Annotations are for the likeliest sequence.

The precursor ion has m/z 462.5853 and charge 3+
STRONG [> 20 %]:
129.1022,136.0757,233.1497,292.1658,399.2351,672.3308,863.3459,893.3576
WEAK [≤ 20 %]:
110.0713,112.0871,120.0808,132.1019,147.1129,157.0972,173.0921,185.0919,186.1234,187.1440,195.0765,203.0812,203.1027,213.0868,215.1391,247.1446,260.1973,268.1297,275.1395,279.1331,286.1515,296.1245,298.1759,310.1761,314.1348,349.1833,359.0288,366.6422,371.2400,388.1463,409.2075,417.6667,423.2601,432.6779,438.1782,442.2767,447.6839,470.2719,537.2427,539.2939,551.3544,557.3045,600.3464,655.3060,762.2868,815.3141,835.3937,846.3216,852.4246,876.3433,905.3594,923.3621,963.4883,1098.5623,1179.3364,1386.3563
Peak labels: y1 +L (132.1019) | y2 +K (260.1973) | y3 +Y (423.2601) | y4 +K (551.3544) | b2 +RE (286.1515) | b3 +I (399.2351) | b4 +A (470.2719) | b5 +S (557.3045) | b6 +D (672.3308) | b7 +Y (835.3937) | b8 +K (963.4883) | b5-H2O (539.2939) | b6-NH3 (655.3060) | a3 (371.2400) | a4 (442.2767) | imm. R-NH3 (112.0871) | imm. Y (136.0757)
Possible identities: {"REIASDYKYKL": 0.99}
Mods: none | Error: -0.7 ppm | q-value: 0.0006 | Species: Homo sapiens | Observed mass: 1384.734 Da

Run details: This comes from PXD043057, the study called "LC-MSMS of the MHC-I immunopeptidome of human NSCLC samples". Source species: Homo sapiens. Sample details: material: lung tumor tissue; clinical group: non-small cell lung carcinoma; extract: MHC class I immunoprecipitation (W6/32), eluted peptides. Take into account that no protease digestion was applied to these peptides. The instrument was orbitrap.